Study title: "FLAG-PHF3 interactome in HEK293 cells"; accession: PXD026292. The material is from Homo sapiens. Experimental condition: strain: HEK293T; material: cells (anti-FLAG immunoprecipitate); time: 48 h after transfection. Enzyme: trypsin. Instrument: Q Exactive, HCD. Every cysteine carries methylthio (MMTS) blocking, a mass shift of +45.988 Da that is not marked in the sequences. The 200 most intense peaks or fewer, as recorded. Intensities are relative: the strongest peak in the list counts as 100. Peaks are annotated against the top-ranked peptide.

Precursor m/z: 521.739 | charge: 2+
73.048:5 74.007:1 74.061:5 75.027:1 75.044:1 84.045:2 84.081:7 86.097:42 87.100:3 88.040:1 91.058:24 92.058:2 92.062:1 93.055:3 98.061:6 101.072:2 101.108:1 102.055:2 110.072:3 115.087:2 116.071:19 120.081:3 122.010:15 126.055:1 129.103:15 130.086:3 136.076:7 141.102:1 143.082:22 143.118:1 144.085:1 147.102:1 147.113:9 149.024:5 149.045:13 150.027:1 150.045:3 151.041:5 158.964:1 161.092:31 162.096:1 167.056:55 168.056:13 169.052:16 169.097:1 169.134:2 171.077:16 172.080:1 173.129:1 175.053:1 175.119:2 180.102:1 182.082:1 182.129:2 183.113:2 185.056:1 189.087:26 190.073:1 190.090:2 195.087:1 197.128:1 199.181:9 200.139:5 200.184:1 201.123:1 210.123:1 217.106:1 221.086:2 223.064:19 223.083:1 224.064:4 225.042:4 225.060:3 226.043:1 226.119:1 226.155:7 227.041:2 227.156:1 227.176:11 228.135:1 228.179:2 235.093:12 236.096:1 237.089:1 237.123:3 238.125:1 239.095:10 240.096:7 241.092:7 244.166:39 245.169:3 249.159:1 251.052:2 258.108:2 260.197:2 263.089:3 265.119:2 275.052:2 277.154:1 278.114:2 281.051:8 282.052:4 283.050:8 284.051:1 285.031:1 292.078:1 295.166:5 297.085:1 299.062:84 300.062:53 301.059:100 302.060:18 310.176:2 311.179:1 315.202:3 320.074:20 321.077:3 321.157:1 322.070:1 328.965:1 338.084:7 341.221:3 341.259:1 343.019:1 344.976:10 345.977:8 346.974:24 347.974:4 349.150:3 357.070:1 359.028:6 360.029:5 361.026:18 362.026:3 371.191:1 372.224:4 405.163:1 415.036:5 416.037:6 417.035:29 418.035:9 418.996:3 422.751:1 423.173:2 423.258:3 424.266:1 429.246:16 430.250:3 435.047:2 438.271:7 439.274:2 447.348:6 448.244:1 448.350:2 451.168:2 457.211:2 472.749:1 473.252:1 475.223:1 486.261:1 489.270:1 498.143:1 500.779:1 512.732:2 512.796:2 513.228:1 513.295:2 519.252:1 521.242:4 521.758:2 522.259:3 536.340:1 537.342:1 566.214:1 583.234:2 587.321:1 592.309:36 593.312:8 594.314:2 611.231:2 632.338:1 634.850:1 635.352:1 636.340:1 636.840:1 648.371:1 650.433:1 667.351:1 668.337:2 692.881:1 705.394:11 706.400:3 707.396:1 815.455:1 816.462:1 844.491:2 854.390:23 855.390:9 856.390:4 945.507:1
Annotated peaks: {"147.113": "y1 +K", "244.166": "y2 +P", "315.202": "y3 +A", "372.224": "y4 +G", "429.246": "y5 +G", "592.309": "y6 +Y", "705.394": "y7 +I", "854.390": "y8 +C", "189.087": "b2 +ST", "338.084": "b3 +C", "451.168": "b4 +I", "129.103": "y1-H2O", "130.086": "y1-NH3", "226.155": "y2-H2O", "171.077": "b2-H2O", "320.074": "b3-H2O", "161.092": "a2", "423.173": "a4", "512.732": "prec-H2O^2", "226.119": "int. GAP", "278.114": "int. YGG", "349.150": "int. YGGA", "74.061": "immonium T", "84.081": "immonium K-NH3", "86.097": "immonium L/I", "101.108": "immonium K", "136.076": "immonium Y", "87.100": "immonium L/I+i", "162.096": "a2+i", "172.080": "b2-H2O+i", "190.090": "b2+i", "245.169": "y2+i", "321.077": "b3-H2O+i", "430.250": "y5+i", "593.312": "y6+i", "594.314": "y6+2i", "706.400": "y7+i", "855.390": "y8+i", "856.390": "y8+2i"}
Candidates, best first:
1. STCIYGGAPK [almost certain]
Formula: C44H71N11O14S2; Calculated mass: 1041.4623 Da; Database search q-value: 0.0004; Residues whose order the peaks leave open: S1-T2